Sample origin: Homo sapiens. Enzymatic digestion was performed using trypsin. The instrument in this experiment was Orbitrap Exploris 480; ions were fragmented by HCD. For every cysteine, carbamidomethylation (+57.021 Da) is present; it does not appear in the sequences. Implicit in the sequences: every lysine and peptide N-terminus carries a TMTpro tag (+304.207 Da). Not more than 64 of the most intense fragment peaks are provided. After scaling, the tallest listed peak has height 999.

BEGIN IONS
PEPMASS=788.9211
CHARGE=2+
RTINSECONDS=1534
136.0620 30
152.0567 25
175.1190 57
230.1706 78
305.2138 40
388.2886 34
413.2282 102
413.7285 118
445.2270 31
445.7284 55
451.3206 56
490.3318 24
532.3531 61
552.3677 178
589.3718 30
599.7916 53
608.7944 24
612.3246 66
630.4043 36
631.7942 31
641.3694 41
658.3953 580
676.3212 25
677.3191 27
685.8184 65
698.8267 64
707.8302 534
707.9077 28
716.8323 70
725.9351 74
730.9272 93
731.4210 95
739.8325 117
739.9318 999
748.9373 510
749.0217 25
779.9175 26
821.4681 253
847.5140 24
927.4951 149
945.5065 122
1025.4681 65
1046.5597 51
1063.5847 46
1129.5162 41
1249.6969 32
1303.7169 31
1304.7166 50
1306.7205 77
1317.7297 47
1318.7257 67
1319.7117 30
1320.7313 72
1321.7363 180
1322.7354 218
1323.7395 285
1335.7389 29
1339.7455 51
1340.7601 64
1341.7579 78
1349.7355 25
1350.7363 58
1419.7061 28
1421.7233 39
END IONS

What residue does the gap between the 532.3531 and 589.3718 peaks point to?
Gap: 57.0187 | Match: glycine (G) | Residue mass: 57.0215

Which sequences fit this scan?
ARGS(+79.97)PGDTK (almost certain)

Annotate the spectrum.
[(739.9318, "prec-H3PO4²⁺"), (658.3953, "b4-H3PO4"), (821.4681, "y5"), (552.3677, "y2"), (927.4951, "b7-H3PO4"), (1025.4681, "b7"), (532.3531, "b2"), (451.3206, "y1"), (305.2138, "cleaved tag"), (589.3718, "b3"), (779.9175, "prec-H2O²⁺")]

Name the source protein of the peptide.
Microtubule cross-linking factor 1 (MTCL1, Q9Y4B5), residues 1538 to 1546.

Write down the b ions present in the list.
b2, b3 and b7.

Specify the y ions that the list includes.
y1, y2 and y5.